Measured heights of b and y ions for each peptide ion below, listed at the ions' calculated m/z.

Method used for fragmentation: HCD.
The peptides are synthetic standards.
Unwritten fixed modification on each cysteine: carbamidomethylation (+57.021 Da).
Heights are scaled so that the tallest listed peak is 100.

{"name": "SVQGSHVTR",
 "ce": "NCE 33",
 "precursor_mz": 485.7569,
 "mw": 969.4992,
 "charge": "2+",
 "mzs": [175.119, 187.108, 256.651, 276.167, 300.167, 315.166, 328.677, 375.235, 392.707, 442.241, 512.294, 599.326, 656.347, 784.406],
 "intensities": [25, 20, 5, 14, 4, 3, 6, 13, 11, 7, 11, 16, 88, 100],
 "ann": ["y1", "b2", "y4++", "y2", "y5++", "b3", "y6++", "y3", "y7++", "y8++", "y4", "y5", "y6", "y7"]}

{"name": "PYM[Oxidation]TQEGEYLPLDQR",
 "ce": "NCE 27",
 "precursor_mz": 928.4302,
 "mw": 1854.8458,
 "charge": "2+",
 "mzs": [175.119, 261.123, 303.178, 408.159, 418.204, 509.206, 531.289, 628.341, 637.265, 741.425, 766.308, 798.372, 879.904, 904.489, 952.372, 1033.531, 1090.553, 1115.435, 1219.595, 1228.519, 1347.654, 1448.702, 1553.683, 1595.737],
 "intensities": [5, 14, 51, 29, 8, 10, 3, 100, 11, 22, 16, 5, 2, 21, 10, 8, 44, 13, 35, 22, 14, 25, 5, 6],
 "ann": ["y1", "b2", "y2", "b3", "y3", "b4", "y4", "y5", "b5", "y6", "b6", "y13++", "y14++", "y7", "b8", "y8", "y9", "b9", "y10", "b10", "y11", "y12", "b13", "y13"]}

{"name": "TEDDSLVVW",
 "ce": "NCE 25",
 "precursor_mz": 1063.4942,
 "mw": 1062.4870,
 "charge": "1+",
 "mzs": [205.097, 231.098, 304.166, 346.124, 461.151, 548.183, 661.268, 760.336, 859.404],
 "intensities": [5, 5, 8, 8, 28, 17, 72, 100, 43],
 "ann": ["y1", "b2", "y2", "b3", "b4", "b5", "b6", "b7", "b8"]}

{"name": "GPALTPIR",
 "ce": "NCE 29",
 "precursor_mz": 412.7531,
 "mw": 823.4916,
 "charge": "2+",
 "mzs": [155.081, 175.119, 226.119, 384.242, 385.256, 486.303, 599.388, 670.425],
 "intensities": [58, 14, 56, 15, 45, 87, 70, 100],
 "ann": ["b2", "y1", "b3", "y7++", "y3", "y4", "y5", "y6"]}

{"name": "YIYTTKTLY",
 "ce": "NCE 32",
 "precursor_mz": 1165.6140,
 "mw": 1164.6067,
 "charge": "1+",
 "mzs": [277.155, 440.218, 524.308, 541.266, 625.356, 642.313, 726.403, 770.408, 871.456, 889.467, 984.540],
 "intensities": [100, 37, 44, 29, 16, 9, 13, 13, 86, 9, 21],
 "ann": ["b2", "b3", "y4", "b4", "y5", "b5", "y6", "b6", "b7", "y7", "b8"]}

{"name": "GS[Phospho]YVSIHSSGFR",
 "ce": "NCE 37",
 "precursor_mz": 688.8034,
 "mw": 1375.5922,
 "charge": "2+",
 "mzs": [175.119, 322.187, 345.670, 379.209, 445.728, 466.241, 553.273, 690.332, 803.416, 890.448, 989.516],
 "intensities": [41, 4, 21, 6, 6, 14, 54, 100, 28, 93, 24],
 "ann": ["y1", "y2", "y6++", "y3", "y8++", "y4", "y5", "y6", "y7", "y8", "y9"]}

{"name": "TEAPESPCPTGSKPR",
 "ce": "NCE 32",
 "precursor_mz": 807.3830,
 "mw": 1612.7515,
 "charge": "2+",
 "mzs": [175.119, 231.098, 272.172, 302.135, 399.187, 400.267, 451.729, 500.256, 528.230, 543.772, 544.320, 615.262, 656.819, 692.338, 742.421, 902.451, 999.504, 1086.536, 1215.579, 1312.631, 1383.669],
 "intensities": [1, 28, 10, 14, 1, 2, 2, 13, 2, 20, 1, 5, 100, 45, 29, 7, 71, 29, 10, 28, 5],
 "ann": ["y1", "b2", "y2", "b3", "b4", "y3", "y8++", "y9++", "b5", "y10++", "y5", "b6", "y12++", "y13++", "y7", "y8", "y9", "y10", "y11", "y12", "y13"]}

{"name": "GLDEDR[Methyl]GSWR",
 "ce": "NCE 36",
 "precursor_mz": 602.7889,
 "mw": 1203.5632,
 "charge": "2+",
 "mzs": [171.113, 175.119, 286.140, 338.188, 361.198, 395.701, 448.230, 460.223, 505.252, 517.736, 574.278, 700.326, 757.348, 844.380, 1030.459],
 "intensities": [22, 50, 25, 94, 8, 36, 7, 100, 40, 11, 4, 3, 2, 13, 11],
 "ann": ["b2", "y1", "b3", "y5++", "y2", "y6++", "y3", "y7++", "y4", "y8++", "y9++", "b6", "b7", "b8", "b9"]}

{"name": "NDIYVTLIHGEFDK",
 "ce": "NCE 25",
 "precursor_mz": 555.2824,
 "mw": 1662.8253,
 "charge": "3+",
 "mzs": [147.113, 230.077, 262.140, 298.140, 343.161, 366.669, 409.208, 423.211, 479.753, 506.225, 530.277, 538.251, 579.811, 595.272, 661.343, 717.885, 732.331, 775.398, 845.415, 958.499, 1059.547, 1158.615],
 "intensities": [3, 36, 1, 4, 22, 2, 2, 3, 5, 1, 30, 2, 37, 8, 100, 40, 12, 9, 8, 5, 14, 5],
 "ann": ["y1", "b2", "y2", "y5++", "b3", "y6++", "y3", "y7++", "y8++", "b4", "y9++", "y4", "y10++", "y5", "y11++", "y12++", "y6", "y13++", "y7", "y8", "y9", "y10"]}